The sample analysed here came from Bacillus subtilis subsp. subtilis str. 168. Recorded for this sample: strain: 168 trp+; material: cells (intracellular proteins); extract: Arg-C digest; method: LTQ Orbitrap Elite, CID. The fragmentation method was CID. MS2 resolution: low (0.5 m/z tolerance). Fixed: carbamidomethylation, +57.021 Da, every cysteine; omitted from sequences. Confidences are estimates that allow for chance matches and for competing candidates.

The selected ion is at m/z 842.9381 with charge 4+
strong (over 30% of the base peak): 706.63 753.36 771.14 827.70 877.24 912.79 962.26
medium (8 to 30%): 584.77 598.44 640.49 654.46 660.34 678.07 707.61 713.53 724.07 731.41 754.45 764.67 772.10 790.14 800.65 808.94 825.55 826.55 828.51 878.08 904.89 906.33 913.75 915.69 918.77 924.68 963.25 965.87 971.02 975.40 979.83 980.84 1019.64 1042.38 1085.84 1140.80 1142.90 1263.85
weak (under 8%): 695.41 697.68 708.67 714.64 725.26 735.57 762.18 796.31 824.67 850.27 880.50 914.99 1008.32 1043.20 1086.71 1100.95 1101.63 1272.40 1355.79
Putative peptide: SKVIGIDLGTTNSCVAVLEGGEPKVIANAEGNR
Estimated confidence: 0.99
Competing matches: n/a
PTMs: only the fixed ones; Elemental formula: C142H242N42O50S; Mass error: -5.1 ppm; Matched intensity: 59%; Cleavages seen: 15 of 32; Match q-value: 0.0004; Source protein: Chaperone protein DnaK (dnaK, P17820); Location: 2-34; Species: Bacillus subtilis; Measured neutral mass: 3367.723 Da; Residues the ladder does not order: S1-I6, G9-T11, N12-S13, G21-I26, N28-A29, E30-R33
Ions assigned:
* 598.44 = b6+
* 660.34 = y6+
* 678.07 = y13++
* 706.63 = y14++
* 713.53 = b7+
* 724.07 = b14++ or y21+++
* 731.41 = y7+
* 771.14 = y15++
* 808.94 = b16++
* 827.70 = y16++
* 877.24 = y17++
* 912.79 = y18++
* 924.68 = y27+++
* 962.26 = y19++
* 965.87 = b29+++
* 979.83 = b19++
* 1008.32 = b20++
* 1042.38 = y20++
* 1085.84 = y21++ or b11+
* 1140.80 = b23-H2O++
* 1142.90 = y22++
* 1272.40 = y25++